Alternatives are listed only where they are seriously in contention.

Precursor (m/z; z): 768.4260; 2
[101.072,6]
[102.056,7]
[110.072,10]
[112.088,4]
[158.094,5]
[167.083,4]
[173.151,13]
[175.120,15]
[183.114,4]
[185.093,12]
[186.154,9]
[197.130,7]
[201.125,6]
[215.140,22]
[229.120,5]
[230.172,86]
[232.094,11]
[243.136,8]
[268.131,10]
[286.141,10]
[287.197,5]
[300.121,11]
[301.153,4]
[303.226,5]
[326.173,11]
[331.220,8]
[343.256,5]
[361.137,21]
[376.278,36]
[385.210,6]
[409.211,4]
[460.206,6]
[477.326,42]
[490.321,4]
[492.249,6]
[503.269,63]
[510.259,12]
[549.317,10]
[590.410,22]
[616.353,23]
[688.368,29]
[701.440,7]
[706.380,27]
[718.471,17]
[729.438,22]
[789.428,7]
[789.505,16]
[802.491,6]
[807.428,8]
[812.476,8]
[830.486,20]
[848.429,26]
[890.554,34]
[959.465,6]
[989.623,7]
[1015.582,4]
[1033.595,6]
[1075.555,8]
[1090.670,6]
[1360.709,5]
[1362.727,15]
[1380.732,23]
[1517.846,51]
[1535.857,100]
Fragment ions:
  376.28 y1
  706.38 y4
  807.43 y5
  1033.60 y7
  331.22 b1
  503.27 b3
  616.35 b4
  729.44 b5
  830.49 b6
  688.37 y4-H2O
  1015.58 y7-H2O
  812.48 b6-H2O
  303.23 a1
  701.44 a5
  802.49 a6
  1535.86 p
  286.14 int. GDI
  385.21 int. LTP(+15.99)G
  230.17 whole tag
Possible peptides:
1. (+229.16)-TGDILTP(+15.99)GC(+57.02)K(+229.16), 0.75
Measured neutral mass: 1534.837 Da

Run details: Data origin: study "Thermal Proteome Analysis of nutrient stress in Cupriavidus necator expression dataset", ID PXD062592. Biological source: Cupriavidus necator H16. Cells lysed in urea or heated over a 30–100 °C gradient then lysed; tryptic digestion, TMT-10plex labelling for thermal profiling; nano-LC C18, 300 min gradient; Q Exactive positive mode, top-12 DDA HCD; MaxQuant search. Conditions of this sample: strain: H16; material: cells. Proteolysis was carried out with trypsin. The data come from Q Exactive. These are deconvoluted peaks, so an ion of higher charge, the precursor included, can appear at its 1+ m/z.